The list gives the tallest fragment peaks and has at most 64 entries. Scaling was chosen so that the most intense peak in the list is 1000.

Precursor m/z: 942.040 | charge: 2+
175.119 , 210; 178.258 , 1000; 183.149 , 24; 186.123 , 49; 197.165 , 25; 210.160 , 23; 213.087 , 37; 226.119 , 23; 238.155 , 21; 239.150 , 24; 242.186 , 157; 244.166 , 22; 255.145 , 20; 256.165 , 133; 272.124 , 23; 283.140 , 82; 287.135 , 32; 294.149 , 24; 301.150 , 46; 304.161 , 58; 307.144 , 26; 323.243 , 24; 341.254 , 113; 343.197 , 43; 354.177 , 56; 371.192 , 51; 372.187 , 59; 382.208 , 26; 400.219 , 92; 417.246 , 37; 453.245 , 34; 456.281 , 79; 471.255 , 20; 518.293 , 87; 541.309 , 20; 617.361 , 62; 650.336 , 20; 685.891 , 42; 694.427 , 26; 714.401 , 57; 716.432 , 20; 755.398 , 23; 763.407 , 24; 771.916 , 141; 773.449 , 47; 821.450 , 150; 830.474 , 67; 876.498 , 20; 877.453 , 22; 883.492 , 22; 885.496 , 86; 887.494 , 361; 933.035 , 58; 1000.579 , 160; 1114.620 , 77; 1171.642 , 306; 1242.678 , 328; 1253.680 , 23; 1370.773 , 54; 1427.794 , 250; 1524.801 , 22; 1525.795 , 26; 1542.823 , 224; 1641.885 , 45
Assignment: IKVN(deam)GKAGNLGGGVVTIER
Chance of being right: 0.99
Mods: deamidation on N4 | Intensity explained: 70% | Cleavages seen: 18 of 18 | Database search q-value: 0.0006 | Source protein: Large ribosomal subunit protein eL22 (RPL22, P35268) | Residues: 47-65 | Protein's organism: Homo sapiens | Order taken from the database: none
Explained peaks:
| m/z | ion |
|---|---|
| 887.494 | y9 |
| 1242.678 | y13 |
| 1171.642 | y12 |
| 1427.794 | y15 |
| 1542.823 | y16 |
| 175.119 | y1 |
| 1000.579 | y10 |
| 242.186 | b2 |
| 821.450 | y17++ |
| 771.916 | y16++ |
| 256.165 | int(GVV) |
| 341.254 | b3 |
| 400.219 | y3-NH3 |
| 518.293 | y4 |
| 885.496 | y18++ |
| 456.281 | b4 |
| 1114.620 | y11 |
| 830.474 | y8 |
| 617.361 | y5 |
| 372.187 | int(N(deam)GKA) |
| 933.035 | parent-H2O++ |
| 304.161 | y2 |
| 714.401 | y15++ |
| 1370.773 | y14 |
| 186.123 | int(GK) |
| 773.449 | y7 |
| 301.150 | int(N(deam)GK) |
| 1641.885 | y17 |
| 343.197 | int(KVN(deam)) |
| 685.891 | y14++ |
| 417.246 | y3 |
| 287.135 | y2-NH3 |
| 694.427 | b7-H2O |
| 1525.795 | y16-NH3 |
| 323.243 | b3-H2O |
| 763.407 | y16-NH3++ |
| 272.124 | int(VN(deam)G) |
| 1524.801 | y16-H2O |
| 883.492 | b9 |
| 716.432 | y6 |
| 876.498 | y18-H2O++ |

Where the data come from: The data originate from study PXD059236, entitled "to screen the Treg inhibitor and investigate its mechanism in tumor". Sample organism: Homo sapiens. Recorded for this sample: strain: HEK293T expressing RUNX1-Clu-Myc; genotype: overexpression of RUNX1-Clu-Myc; treatment: MG132 then Lanatoside C; dose: MG132 5 µM; time: MG132 1 h, then Lanatoside C 6 h. Enzyme used for proteolysis: trypsin. How were the spectra acquired? On Orbitrap Fusion Lumos, using HCD.